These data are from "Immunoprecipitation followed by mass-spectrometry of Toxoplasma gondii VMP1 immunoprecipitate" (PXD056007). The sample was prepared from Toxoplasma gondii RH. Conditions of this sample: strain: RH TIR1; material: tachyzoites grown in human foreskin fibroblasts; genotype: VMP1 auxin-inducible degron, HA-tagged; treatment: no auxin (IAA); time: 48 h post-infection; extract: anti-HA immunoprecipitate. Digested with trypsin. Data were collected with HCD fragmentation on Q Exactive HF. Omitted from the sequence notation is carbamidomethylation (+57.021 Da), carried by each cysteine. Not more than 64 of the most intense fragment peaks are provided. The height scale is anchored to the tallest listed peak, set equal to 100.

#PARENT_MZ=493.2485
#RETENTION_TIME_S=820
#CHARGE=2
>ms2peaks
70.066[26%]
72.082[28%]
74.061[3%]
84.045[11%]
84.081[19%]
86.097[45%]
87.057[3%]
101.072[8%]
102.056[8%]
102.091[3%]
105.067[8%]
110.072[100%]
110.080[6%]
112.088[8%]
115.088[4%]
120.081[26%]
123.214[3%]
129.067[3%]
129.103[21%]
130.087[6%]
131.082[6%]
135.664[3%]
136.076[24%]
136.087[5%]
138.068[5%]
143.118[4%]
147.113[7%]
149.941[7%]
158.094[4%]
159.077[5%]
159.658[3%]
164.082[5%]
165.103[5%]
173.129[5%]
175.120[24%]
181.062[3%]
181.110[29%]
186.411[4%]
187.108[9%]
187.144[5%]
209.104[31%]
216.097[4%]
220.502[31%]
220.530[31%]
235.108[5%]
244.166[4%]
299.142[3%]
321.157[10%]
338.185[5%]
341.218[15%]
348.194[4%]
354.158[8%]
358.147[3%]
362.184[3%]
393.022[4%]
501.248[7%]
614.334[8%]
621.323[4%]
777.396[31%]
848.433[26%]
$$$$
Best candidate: HAYIYYR
Estimated confidence: 99%
Modifications: none
Chemical formula: C48H64N12O11
Precursor error: +0.7 ppm
Backbone bonds with an ion: 6 of 6
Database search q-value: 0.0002
From protein: Endonuclease/exonuclease/phosphatase domain-containing protein (BN1205_002750, B6KHC4)
Protein positions: 280-286
Interpreted peaks:
  175.120 y1
  338.185 y2
  501.248 y3
  614.334 y4
  777.396 y5
  848.433 y6
  209.104 b2
  158.094 y1-NH3
  321.157 y2-NH3
  354.158 b3-H2O
  181.110 a2
  235.108 AY internal
  348.194 AYI internal
  86.097 immonium L/I
  110.072 immonium H
  112.088 immonium R-NH3
  136.076 immonium Y